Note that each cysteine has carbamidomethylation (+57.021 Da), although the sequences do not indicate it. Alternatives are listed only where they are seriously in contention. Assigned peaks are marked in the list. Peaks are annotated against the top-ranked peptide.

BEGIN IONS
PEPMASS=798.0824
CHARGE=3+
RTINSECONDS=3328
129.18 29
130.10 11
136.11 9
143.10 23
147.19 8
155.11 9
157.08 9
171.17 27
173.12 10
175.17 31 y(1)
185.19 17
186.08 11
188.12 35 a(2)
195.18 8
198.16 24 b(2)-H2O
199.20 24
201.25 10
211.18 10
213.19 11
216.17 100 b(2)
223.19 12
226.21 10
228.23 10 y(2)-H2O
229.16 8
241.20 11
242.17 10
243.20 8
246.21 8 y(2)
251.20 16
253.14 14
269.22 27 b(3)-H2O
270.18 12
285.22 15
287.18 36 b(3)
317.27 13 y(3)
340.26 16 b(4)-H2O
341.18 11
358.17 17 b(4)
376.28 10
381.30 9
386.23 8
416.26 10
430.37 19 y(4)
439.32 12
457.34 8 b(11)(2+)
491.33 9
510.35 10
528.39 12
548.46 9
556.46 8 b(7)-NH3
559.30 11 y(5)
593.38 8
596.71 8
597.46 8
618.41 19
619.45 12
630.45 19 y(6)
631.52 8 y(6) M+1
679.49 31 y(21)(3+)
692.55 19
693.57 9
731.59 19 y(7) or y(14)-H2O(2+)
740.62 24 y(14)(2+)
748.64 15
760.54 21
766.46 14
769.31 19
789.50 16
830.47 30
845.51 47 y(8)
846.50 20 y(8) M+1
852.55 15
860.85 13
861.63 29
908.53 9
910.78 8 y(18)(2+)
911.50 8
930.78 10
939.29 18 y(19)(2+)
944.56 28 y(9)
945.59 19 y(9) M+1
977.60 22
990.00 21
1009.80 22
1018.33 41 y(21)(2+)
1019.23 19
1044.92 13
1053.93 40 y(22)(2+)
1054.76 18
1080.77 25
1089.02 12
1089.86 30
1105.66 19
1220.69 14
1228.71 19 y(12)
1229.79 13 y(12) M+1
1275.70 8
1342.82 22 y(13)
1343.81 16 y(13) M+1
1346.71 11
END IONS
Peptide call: NTAAGTGVALGHNGNLVNTAELAAR (99%)
Molecular formula: C99H166N34O35; Monoisotopic mass: 2391.2255 Da; Error: -0.0 ppm; Share of listed intensity explained: 44%; Cleavages seen: 16 of 24; Protein's organism: Mycolicibacterium smegmatis; Residues whose order the peaks leave open: N1-T2, G5-T6, V8-G11, G14-L16, N18-T19

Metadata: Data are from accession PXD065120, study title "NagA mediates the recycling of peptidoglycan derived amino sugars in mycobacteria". Derived from Mycolicibacterium smegmatis. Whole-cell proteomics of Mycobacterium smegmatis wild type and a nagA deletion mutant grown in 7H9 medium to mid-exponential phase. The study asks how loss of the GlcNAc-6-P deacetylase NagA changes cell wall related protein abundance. Digestion protease: trypsin. Measured on Orbitrap Fusion. The fragment scans are low resolution (about ±0.5 m/z).